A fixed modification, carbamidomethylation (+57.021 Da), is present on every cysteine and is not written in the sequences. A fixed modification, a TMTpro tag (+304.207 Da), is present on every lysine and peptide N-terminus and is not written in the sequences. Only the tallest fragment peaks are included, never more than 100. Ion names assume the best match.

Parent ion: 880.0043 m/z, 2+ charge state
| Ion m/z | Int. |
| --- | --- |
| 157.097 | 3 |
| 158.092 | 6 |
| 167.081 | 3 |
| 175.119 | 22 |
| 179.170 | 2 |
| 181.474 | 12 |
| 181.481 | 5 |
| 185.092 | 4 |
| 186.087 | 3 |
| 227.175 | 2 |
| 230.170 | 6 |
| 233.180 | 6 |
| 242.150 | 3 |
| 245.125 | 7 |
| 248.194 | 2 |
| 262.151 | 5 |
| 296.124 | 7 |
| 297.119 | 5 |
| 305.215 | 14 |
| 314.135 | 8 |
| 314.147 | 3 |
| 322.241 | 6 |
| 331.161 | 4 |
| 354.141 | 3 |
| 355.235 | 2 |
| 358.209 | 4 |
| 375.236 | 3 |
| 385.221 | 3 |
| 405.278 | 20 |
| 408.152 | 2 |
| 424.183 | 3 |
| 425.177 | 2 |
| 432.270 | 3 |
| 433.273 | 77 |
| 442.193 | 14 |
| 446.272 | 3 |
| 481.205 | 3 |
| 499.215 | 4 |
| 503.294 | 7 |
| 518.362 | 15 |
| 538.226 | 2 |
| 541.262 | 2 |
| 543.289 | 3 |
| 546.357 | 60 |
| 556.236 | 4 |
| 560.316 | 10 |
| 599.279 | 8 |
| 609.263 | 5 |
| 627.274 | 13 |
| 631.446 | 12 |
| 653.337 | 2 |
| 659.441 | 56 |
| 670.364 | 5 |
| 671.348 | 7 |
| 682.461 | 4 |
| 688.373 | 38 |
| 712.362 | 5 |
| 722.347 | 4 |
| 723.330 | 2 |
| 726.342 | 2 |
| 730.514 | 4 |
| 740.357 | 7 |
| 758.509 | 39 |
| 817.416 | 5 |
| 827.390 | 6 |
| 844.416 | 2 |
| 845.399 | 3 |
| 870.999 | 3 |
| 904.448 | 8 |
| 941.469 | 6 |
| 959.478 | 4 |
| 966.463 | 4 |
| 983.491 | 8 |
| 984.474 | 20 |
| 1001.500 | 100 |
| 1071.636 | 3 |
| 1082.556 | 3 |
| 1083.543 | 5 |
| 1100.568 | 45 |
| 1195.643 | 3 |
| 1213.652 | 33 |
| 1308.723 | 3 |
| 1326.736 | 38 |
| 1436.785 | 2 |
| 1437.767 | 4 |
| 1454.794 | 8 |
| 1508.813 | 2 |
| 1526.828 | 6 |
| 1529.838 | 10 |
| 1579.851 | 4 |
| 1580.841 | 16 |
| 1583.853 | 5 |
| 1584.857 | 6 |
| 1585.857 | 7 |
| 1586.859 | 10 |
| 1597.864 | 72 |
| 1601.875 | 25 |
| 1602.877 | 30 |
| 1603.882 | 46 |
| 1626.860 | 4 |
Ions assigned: {"internal-PS-CO": 157.097, "y1-NH3": 158.092, "internal-PS-H2O": 167.081, "y1": 175.119, "internal-PS": 185.092, "internal-QG": 186.087, "internal-LI": 227.175, "internal-GAL": 242.150, "y2-NH3": 245.125, "y2": 262.151, "internal-PSE-H2O": 296.124, "whole tag": 305.215, "internal-PSE": 314.135, "internal-QGGA": 314.147, "y3-NH3": 358.209, "y3": 375.236, "a1": 405.278, "b1": 433.273, "internal-PSEQ": 442.193, "y4": 446.272, "internal-PSEQG": 499.215, "y5": 503.294, "a2": 518.362, "y6-NH3": 543.289, "b2": 546.357, "internal-PSEQGG": 556.236, "y6": 560.316, "a3": 631.446, "b3": 659.441, "y7-H2O": 670.364, "y7-NH3": 671.348, "y7": 688.373, "a4": 730.514, "b4": 758.509, "y8": 817.416, "precursor-H2O++": 870.999, "y9": 904.448, "y10-H2O": 983.491, "y10-NH3": 984.474, "y10": 1001.500, "b7": 1071.636, "y11-H2O": 1082.556, "y11-NH3": 1083.543, "y11": 1100.568, "y12-H2O": 1195.643, "y12": 1213.652, "y13-H2O": 1308.723, "y13": 1326.736}
Peptide call: QLIVPSEQGGALSR
Chance of being right: 99%
Chemical formula: C70[13C]7H132N20[15N]2O24
Precursor mass error: -1.1 ppm
Intensity explained: 65%
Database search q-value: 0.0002
Measured neutral mass: 1757.994 Da
Order not shown by the fragments: none

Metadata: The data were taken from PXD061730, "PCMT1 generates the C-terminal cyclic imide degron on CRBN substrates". Species in the dataset: Homo sapiens and Mus musculus. Conditions of this sample: run type: fraction series; material: hippocampus; tmt channels: wild type and Crbn knockout mice (4 each); fraction: 10. Protease used: trypsin. Setup: Orbitrap Eclipse, HCD.